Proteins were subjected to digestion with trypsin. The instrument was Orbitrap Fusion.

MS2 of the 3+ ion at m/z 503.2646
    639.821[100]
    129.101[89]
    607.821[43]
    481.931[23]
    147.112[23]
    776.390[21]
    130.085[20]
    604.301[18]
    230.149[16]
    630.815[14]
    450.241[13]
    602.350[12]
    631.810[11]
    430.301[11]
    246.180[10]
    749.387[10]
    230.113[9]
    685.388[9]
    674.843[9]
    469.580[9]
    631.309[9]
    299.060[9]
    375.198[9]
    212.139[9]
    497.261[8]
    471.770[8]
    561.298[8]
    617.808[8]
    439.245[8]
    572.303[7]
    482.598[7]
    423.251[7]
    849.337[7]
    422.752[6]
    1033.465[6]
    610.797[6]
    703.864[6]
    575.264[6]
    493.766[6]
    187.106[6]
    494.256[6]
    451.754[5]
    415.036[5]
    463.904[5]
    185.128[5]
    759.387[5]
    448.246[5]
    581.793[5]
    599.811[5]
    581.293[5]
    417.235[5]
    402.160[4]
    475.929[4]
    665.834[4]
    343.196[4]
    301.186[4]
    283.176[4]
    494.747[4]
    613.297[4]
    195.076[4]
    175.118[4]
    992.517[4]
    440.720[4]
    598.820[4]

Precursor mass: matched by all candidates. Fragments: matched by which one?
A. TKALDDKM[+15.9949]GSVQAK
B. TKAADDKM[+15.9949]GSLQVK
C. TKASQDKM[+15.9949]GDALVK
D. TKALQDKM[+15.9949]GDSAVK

TKASQDKM[+15.9949]GDALVK, option C.

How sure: 99%
Assignments: 639.821 [y12^2+] | 129.101 [y1-H2O] | 607.821 [y12-CH4SO^2+] | 481.931 [precursor-CH4SO^3+] | 147.112 [y1] | 130.085 [y1-NH3] | 604.301 [y11^2+] | 230.149 [b2] | 630.815 [y12-H2O^2+] | 602.350 [y6] | 631.810 [b12^2+] | 430.301 [y4] | 246.180 [y2] | 749.387 [y7] | 685.388 [y7-CH4SO] | 469.580 [y13^3+] | 631.309 [b6] | 375.198 [y7^2+] | 212.139 [b2-H2O] | 497.261 [precursor-H2O^3+] | 439.245 [y8^2+] | 572.303 [y11-CH4SO^2+] | 703.864 [y13^2+] | 575.264 [b11^2+] | 185.128 [AL internal] | 759.387 [b7] | 402.160 [ASQD internal] | 343.196 [y7-CH4SO^2+] | 301.186 [b3] | 283.176 [b3-H2O] | 613.297 [b6-H2O] | 992.517 [y9]